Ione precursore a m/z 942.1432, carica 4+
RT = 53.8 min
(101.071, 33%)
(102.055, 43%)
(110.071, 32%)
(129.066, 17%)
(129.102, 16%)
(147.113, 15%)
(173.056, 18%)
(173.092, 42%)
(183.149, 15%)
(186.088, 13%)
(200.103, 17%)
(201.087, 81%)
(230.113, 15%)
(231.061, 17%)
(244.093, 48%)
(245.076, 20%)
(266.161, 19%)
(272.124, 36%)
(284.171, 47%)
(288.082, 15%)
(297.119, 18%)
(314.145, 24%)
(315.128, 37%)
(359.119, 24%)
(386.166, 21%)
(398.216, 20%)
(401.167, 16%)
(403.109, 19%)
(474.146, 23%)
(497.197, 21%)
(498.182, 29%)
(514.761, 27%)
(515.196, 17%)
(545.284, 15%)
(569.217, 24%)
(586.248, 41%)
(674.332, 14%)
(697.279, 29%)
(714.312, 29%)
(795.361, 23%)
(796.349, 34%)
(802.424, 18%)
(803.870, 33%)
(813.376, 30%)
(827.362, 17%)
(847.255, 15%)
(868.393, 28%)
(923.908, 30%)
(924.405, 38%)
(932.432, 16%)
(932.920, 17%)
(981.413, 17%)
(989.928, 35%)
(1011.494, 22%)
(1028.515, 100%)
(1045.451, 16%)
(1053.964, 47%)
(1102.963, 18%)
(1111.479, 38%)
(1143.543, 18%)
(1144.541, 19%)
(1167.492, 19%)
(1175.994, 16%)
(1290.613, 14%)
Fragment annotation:
1028.52 y8
201.09 b2
244.09 internal EN
1053.96 y18++
284.17 y2
102.06 immonium E
173.09 a2
586.25 b6
1111.48 y19++
924.41 b10-NH3
315.13 internal AEN
272.12 b3
989.93 y16++
796.35 b8-NH3
101.07 immonium Q
803.87 y13++
110.07 immonium H
813.38 b8
923.91 y15-NH3++
714.31 b7
498.18 b5-NH3
697.28 b7-NH3
868.39 y14++
514.76 y8++
314.15 internal NAQ
569.22 b6-NH3
359.12 internal AGDD
795.36 b8-H2O
1011.49 y8-NH3
497.20 b5-H2O
386.17 internal AENA
245.08 internal DE
398.22 y3
1144.54 y9 iso1
403.11 internal GDDD
266.16 y2-H2O
1167.49 y20-NH3++
1102.96 y19-NH3++
1143.54 y9
297.12 internal AEN-H2O
802.42 y6
173.06 internal GD
981.41 y16-NH3++
129.07 internal AG
231.06 internal DD
200.10 internal AQ
129.10 y1-H2O
1175.99 y20++
1045.45 y18-NH3++
401.17 b4
147.11 y1
288.08 internal GDD
545.28 y4
1290.61 y10
674.33 y5
186.09 internal NA
What it could be:
1) AEAENAQVAGDDDEEDGADQEGMQFDPEKEFNHK: 99%
PTMs: none
Formula: C154H225N43O66S
Monoisotopic mass: 3764.5293 Da
Matched intensity: 92%
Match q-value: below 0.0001
Protein: Eukaryotic translation initiation factor 2 subunit 1 (eIF2alpha, P41374)
Protein positions: 291-324
Taxon: Drosophila melanogaster
Order not fixed by the main ion series: A1-E2, N5-A6, A9-E14, G17-A18, D19-Q20, G22-Q24, P27-E28

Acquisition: The biological source of the sample is Drosophila melanogaster. Proteins were cut into peptides with trypsin. Which instrument and fragmentation? Q Exactive and HCD.